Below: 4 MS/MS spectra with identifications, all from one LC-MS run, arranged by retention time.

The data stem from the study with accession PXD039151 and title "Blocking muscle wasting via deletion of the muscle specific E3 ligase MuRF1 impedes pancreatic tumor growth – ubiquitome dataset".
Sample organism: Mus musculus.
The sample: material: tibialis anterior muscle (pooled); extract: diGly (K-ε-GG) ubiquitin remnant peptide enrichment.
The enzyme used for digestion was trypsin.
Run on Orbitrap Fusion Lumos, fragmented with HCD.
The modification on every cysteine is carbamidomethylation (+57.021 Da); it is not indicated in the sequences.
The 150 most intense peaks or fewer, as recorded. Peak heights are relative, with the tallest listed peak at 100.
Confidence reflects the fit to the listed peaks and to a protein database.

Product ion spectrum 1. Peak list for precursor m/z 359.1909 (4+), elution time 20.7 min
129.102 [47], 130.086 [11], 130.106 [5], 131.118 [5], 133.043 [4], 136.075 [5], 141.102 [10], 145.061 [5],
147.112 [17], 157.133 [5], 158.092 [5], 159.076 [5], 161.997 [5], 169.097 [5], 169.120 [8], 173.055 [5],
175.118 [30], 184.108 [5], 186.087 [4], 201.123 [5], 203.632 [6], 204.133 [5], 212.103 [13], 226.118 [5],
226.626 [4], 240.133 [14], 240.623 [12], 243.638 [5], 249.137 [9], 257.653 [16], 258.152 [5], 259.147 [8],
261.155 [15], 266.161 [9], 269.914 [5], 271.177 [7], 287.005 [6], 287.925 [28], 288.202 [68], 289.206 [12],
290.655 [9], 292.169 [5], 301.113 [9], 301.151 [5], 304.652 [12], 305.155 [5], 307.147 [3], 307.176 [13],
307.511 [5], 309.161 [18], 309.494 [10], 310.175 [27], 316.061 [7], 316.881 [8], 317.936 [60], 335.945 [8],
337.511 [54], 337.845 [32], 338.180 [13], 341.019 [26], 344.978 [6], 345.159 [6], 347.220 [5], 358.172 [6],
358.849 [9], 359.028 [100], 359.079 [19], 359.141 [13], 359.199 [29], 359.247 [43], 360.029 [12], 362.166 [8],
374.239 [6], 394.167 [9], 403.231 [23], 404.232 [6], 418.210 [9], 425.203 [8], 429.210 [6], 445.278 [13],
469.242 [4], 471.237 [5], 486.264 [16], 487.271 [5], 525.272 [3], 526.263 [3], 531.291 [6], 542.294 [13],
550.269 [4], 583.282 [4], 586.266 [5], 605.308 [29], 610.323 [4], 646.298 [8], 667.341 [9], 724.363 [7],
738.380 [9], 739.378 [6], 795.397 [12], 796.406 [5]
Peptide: DGQKLPAGK[GG]DYK
Confidence in the match: 0.90
Molecular formula: C62H100N18O21
Source protein: Titin (Ttn, A2ASS6)
Location: 4568-4579
Organism: Mus musculus
Measured neutral mass: 1432.734 Da
Interpreted peaks:
- y1, 147.112
- y2, 310.175
- y3, 425.203
- y4, 667.341
- y5, 724.363
- y6, 795.397
- b2, 173.055
- b3, 301.113
- b4, 429.210
- b5, 542.294
- y1-H2O, 129.102
- y1-NH3, 130.086
- b5-NH3, 525.272
- a2, 145.061
- immonium Y, 136.075
- y1-H2O isotope, 130.106
- y6 isotope, 796.406

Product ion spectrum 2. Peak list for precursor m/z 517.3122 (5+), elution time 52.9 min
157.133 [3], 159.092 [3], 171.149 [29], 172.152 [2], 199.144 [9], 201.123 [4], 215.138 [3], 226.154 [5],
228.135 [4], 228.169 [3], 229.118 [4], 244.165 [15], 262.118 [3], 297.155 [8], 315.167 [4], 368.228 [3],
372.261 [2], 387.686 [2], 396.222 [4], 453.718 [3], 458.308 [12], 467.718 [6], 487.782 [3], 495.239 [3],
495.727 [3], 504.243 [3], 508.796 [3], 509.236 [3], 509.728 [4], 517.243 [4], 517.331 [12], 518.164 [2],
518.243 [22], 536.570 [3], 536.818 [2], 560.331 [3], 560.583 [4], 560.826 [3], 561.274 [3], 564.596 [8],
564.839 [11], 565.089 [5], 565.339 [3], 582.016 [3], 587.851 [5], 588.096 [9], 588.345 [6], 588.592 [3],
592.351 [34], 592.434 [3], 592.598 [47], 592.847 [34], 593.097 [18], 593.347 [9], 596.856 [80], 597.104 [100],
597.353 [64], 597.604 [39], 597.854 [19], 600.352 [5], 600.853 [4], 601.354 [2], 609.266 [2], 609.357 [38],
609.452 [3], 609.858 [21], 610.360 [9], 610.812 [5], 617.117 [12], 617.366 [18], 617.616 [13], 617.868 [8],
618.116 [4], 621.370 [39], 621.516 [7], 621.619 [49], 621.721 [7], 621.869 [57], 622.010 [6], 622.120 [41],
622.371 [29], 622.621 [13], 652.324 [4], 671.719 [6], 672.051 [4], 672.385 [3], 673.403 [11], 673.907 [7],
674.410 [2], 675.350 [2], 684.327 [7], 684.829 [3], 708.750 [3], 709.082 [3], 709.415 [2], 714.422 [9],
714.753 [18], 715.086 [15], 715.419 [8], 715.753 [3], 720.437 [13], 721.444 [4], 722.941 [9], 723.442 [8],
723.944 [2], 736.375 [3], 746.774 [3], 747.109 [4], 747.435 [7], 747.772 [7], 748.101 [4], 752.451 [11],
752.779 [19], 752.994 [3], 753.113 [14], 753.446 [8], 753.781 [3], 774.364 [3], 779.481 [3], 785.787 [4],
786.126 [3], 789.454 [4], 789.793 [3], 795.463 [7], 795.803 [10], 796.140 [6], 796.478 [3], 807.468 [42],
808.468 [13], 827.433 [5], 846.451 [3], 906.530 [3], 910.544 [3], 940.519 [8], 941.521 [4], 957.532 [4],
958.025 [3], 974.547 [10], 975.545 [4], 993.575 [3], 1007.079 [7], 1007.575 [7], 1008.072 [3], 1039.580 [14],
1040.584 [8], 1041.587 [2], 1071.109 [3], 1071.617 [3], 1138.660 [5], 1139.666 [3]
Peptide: VVEIIREWLVKPIRDQHVKPK
Confidence in the match: 0.99
Molecular formula: C120H200N34O29
Source protein: Titin (Ttn, A2ASS6)
Location: 13089-13109
Organism: Mus musculus
Measured neutral mass: 2581.525 Da
Interpreted peaks:
- y2, 244.165
- y3, 372.261
- y10++, 609.357
- y11++, 673.403
- y12++, 722.941
- y13++, 779.481
- y14+++, 582.016
- y17+++, 714.753
- y18+++, 752.451
- y19+++, 795.463
- b2, 199.144
- b9, 1138.660
- y2-H2O, 226.154
- y10-H2O++, 600.352
- y12-NH3++, 714.422
- a2, 171.149
- immonium W, 159.092
- a2 isotope, 172.152
- y10-H2O++ isotope, 600.853
- y10-H2O++ 2nd isotope, 601.354
- y10++ isotope, 609.858
- y10++ 2nd isotope, 610.360
- y11++ isotope, 673.907
- y11++ 2nd isotope, 674.410
- y17+++ isotope, 715.086
- y17+++ 2nd isotope, 715.419
- y17+++ 3rd isotope, 715.753
- y12++ isotope, 723.442
- y12++ 2nd isotope, 723.944
- y18+++ isotope, 752.779
- y18+++ 2nd isotope, 753.113
- y18+++ 3rd isotope, 753.446
- y19+++ isotope, 795.803
- y19+++ 2nd isotope, 796.140
- y19+++ 3rd isotope, 796.478
- b9 isotope, 1139.666
Probably co-isolated: AGVSVYGIIR (2+, m/z 517.80): b3 228.135, b4 315.167, y4 458.308, y5 621.370, y6 720.437, y7 807.468

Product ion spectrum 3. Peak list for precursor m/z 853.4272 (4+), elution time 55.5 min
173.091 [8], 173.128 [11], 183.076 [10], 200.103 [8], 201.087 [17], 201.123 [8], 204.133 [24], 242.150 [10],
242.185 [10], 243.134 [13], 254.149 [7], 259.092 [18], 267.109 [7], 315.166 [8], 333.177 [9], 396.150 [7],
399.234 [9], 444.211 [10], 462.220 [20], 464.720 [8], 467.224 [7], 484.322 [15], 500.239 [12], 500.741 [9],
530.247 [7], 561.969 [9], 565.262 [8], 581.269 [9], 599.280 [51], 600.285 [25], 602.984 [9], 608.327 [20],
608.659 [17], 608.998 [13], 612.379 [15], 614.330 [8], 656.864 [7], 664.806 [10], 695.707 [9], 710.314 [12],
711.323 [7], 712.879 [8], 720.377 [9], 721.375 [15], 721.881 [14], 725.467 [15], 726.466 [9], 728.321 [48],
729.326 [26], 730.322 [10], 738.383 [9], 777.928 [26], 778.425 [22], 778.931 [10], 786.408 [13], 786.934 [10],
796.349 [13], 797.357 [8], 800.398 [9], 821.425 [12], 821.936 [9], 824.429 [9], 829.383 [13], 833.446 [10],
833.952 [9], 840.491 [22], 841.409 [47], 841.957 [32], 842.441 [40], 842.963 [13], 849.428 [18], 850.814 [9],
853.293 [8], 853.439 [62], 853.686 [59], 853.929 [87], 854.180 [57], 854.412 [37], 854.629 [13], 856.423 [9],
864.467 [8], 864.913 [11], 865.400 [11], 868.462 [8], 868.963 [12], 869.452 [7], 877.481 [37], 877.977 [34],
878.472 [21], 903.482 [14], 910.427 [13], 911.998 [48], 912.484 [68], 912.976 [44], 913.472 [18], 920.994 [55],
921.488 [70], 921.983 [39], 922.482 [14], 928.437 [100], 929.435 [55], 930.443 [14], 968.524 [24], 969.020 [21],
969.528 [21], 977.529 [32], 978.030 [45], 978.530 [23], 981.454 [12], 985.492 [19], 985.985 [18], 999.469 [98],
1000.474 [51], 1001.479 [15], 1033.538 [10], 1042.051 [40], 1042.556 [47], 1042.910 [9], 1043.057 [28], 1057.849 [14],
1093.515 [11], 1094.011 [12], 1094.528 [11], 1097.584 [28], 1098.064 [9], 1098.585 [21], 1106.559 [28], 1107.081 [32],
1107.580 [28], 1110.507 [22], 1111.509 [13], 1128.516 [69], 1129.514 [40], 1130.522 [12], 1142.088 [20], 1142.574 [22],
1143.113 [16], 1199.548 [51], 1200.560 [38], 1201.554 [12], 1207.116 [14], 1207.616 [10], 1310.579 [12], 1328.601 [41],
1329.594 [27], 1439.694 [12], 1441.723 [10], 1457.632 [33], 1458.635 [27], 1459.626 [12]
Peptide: IKK[GG]QIDQEKSELQASLEEAEASLEHEEGK
Confidence in the match: 0.85
Close rivals: IK[GG]KQIDQEKSELQASLEEAEASLEHEEGK (prob. 0.15)
The peaks do not settle the modification site.
Molecular formula: C143H236N40O56
Source protein: Myosin-4 (Myh4, Q5SX39)
Location: 1533-1561
Organism: Mus musculus
Measured neutral mass: 3409.680 Da
Interpreted peaks (first sequence):
- y2, 204.133
- y3, 333.177
- y4, 462.220
- y5, 599.280
- y6, 728.321
- y7, 841.409
- y8, 928.437
- y8++, 464.720
- y9, 999.469
- y9++, 500.239
- y10, 1128.516
- y11, 1199.548
- y12, 1328.601
- y12++, 664.806
- y13, 1457.632
- y15++, 829.383
- y16++, 864.913
- y20++, 1093.515
- b2, 242.185
- b3, 484.322
- b4, 612.379
- b5, 725.467
- b6, 840.491
- b8, 1097.584
- b10++, 656.864
- b11++, 721.375
- b12++, 777.928
- b13++, 841.957
- b14++, 877.481
- b15++, 920.994
- b15+++, 614.330
- b16++, 977.529
- b17++, 1042.051
- b18++, 1106.559
- b19++, 1142.088
- y3-H2O, 315.166
- y4-H2O, 444.211
- y5-H2O, 581.269
- y6-H2O, 710.314
- y8-H2O, 910.427
- y9-H2O, 981.454
- y10-H2O, 1110.507
- y12-H2O, 1310.579
- b11-NH3++, 712.879
- b13-NH3++, 833.446
- b14-H2O++, 868.462
- b14-NH3++, 868.963
- b15-H2O++, 911.998
- b15-NH3++, 912.484
- b16-H2O++, 968.524
- b17-NH3++, 1033.538
- b18-NH3++, 1098.064
- EA-CO internal, 173.091
- SL-CO internal, 173.128
- EA-H2O internal, 183.076
- QA internal, 200.103
- EA internal, 201.087
- SL internal, 201.123
- QI internal, 242.150
- EL internal, 243.134
- EE internal, 259.092
- EH internal, 267.109
- EHE internal, 396.150
- SLEH internal, 467.224
- y9++ isotope, 500.741
- y5 isotope, 600.285
- y6-H2O isotope, 711.323
- b11++ isotope, 721.881
- b5 isotope, 726.466
- y6 isotope, 729.326
- y6 2nd isotope, 730.322
- b12++ isotope, 778.425
- b12++ 2nd isotope, 778.931
- b13-NH3++ isotope, 833.952
- b14++ isotope, 877.977
- b14++ 2nd isotope, 878.472
- b15++ isotope, 921.488
- b15++ 2nd isotope, 921.983
- b15++ 3rd isotope, 922.482
- y8 isotope, 929.435
- y8 2nd isotope, 930.443
- b16-H2O++ isotope, 969.020
- b16-H2O++ 2nd isotope, 969.528
- b16++ isotope, 978.030
- b16++ 2nd isotope, 978.530
- y9 isotope, 1000.474
- y9 2nd isotope, 1001.479
- b17++ isotope, 1042.556
- b17++ 2nd isotope, 1043.057
- y20++ isotope, 1094.011
- b8 isotope, 1098.585
- y10-H2O isotope, 1111.509
- y10 isotope, 1129.514
- y10 2nd isotope, 1130.522
- y11 isotope, 1200.560
- y11 2nd isotope, 1201.554
- y12 isotope, 1329.594
- y13 isotope, 1458.635
- y13 2nd isotope, 1459.626

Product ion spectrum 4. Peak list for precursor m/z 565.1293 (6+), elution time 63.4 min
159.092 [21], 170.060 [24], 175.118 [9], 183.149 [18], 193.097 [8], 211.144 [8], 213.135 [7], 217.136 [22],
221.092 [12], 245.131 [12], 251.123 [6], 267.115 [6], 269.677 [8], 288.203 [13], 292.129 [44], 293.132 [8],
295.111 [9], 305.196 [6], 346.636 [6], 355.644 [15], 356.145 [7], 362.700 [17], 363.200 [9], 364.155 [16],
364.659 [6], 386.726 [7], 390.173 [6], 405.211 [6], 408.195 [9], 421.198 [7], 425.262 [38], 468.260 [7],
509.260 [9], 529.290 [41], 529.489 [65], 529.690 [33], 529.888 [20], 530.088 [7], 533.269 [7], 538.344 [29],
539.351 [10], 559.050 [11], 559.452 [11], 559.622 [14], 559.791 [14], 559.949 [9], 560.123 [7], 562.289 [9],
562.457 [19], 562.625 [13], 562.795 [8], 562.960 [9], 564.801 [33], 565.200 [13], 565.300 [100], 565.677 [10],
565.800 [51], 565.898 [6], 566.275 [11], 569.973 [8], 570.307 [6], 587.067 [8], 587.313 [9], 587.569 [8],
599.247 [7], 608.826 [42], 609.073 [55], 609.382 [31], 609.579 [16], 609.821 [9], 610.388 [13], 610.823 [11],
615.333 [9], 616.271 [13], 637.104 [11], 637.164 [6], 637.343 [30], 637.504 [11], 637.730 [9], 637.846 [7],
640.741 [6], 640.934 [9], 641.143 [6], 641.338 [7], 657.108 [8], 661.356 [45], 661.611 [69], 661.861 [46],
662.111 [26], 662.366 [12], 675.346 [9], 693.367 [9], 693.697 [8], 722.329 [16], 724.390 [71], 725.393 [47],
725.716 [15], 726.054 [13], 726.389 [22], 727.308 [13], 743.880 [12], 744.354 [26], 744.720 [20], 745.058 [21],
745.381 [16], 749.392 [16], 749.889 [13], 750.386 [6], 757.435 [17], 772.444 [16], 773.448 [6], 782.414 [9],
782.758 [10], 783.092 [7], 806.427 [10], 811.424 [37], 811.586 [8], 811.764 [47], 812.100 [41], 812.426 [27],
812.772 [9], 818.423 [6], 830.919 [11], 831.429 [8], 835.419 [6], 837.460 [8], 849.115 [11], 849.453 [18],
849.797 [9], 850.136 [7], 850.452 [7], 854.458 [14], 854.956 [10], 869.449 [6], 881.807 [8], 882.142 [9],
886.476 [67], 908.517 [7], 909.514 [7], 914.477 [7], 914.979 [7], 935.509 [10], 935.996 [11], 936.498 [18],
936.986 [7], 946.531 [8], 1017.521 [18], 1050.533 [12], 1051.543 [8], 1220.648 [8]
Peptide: WEKDGQPLSLGPHIEIVHEGLDYYALHIR
Confidence in the match: 0.99
Molecular formula: C156H233N41O44
Source protein: Titin (Ttn, A2ASS6)
Location: 33616-33644
Organism: Mus musculus
Measured neutral mass: 3384.732 Da
Interpreted peaks:
- y1, 175.118
- y2, 288.203
- y3, 425.262
- y3++, 213.135
- y4, 538.344
- y4++, 269.677
- y5, 609.382
- y5++, 305.196
- y6, 772.444
- y6++, 386.726
- y7, 935.509
- y7++, 468.260
- y8, 1050.533
- y10, 1220.648
- y10++, 610.823
- y11++, 675.346
- y12++, 743.880
- y15++, 914.477
- y17+++, 693.367
- y18+++, 725.716
- y19+++, 744.720
- y20+++, 782.414
- y21+++, 811.424
- y22+++, 849.115
- b5, 616.271
- b7++, 421.198
- b5-NH3, 599.247
- b6-NH3, 727.308
- b6-NH3++, 364.155
- b15-H2O++, 835.419
- parent-NH3^6, 562.289
- immonium W, 159.092
- b6-NH3++ isotope, 364.659
- y4 isotope, 539.351
- parent-NH3^6 isotope, 562.457
- parent-NH3^6 2nd isotope, 562.625
- parent-NH3^6 3rd isotope, 562.795
- y5 isotope, 610.388
- y17+++ isotope, 693.697
- y18+++ isotope, 726.054
- y18+++ 2nd isotope, 726.389
- y19+++ isotope, 745.058
- y6 isotope, 773.448
- y21+++ isotope, 811.764
- y21+++ 2nd isotope, 812.100
- y22+++ isotope, 849.453
- y15++ isotope, 914.979
- y8 isotope, 1051.543